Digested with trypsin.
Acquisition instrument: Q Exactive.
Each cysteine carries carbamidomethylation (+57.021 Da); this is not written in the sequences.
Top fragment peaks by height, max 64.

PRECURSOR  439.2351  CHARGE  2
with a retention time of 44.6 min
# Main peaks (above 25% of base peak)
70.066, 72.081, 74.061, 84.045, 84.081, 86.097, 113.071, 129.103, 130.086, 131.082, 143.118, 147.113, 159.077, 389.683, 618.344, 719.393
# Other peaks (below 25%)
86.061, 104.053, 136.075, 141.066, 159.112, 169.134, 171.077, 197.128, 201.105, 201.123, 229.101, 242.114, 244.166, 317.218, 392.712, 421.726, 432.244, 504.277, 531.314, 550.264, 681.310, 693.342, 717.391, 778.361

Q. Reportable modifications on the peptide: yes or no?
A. Negative.

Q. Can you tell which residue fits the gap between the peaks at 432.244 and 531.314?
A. They sit 99.070 apart, and that matches valine (V) (residue mass 99.068).

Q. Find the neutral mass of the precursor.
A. 876.456 Da, obtained as 2 × (m/z − 1.00728).

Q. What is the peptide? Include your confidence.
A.
1. GTTSVDGLK, probability 99%

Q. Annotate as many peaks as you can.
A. imm V = 72.081; imm T = 74.061; imm K-NH3 = 84.081; imm L/I = 86.097; y1-H2O+ = 129.103; y1-NH3+ = 130.086; a2+ = 131.082; b2-H2O+ = 141.066; y1+ = 147.113; b2+ = 159.077; b3-H2O+ = 242.114; y3+ = 317.218; y4+ = 432.244; y5+ = 531.314; y6+ = 618.344; y7+ = 719.393

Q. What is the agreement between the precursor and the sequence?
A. With a calculated m/z of 439.2349, the error comes to +0.4 ppm.

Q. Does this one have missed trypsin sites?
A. Count: 0.